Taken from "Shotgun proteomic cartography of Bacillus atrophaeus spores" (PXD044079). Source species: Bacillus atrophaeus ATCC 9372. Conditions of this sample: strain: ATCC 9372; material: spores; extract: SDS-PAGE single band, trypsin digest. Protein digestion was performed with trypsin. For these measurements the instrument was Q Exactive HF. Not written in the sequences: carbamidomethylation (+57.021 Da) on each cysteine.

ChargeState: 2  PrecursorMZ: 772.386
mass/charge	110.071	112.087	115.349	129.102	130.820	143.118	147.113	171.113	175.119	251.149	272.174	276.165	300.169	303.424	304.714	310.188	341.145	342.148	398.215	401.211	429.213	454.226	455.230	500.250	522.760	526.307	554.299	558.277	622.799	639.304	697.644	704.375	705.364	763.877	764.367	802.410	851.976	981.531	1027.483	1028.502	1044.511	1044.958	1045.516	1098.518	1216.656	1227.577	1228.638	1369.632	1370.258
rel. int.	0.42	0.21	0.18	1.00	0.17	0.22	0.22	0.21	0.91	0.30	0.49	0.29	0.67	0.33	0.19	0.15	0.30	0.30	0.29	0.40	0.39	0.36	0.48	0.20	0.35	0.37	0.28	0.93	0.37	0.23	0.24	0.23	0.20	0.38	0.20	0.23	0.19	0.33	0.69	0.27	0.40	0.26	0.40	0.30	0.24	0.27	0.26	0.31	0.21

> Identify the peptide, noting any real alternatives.
LWEAPNEFRPER
Certainty: 99%

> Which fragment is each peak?
112.087 [imm(R-NH3)]; 175.119 [y1]; 272.174 [a2]; 300.169 [b2]; 341.145 [PNE internal]; 401.211 [y3]; 429.213 [b3]; 500.250 [b4]; 522.760 [y8++]; 558.277 [y9++]; 622.799 [y10++]; 704.375 [y5]; 763.877 [p-NH3++]; 1027.483 [y8-NH3]; 1044.511 [y8]; 1045.516 [y8 isotope]; 1098.518 [y9-NH3]; 1227.577 [y10-NH3]; 1369.632 [b11]

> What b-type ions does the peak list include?
b2, b3, b4 and b11.

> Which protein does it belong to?
Fatty acid beta-hydroxylating cytochrome P450 (BATR1942_19655, A0ABN3ZH56), residues 329 to 340.

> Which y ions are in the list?
y1, y3, y5, y8, y9 and y10.

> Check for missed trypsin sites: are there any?
No missed cleavages.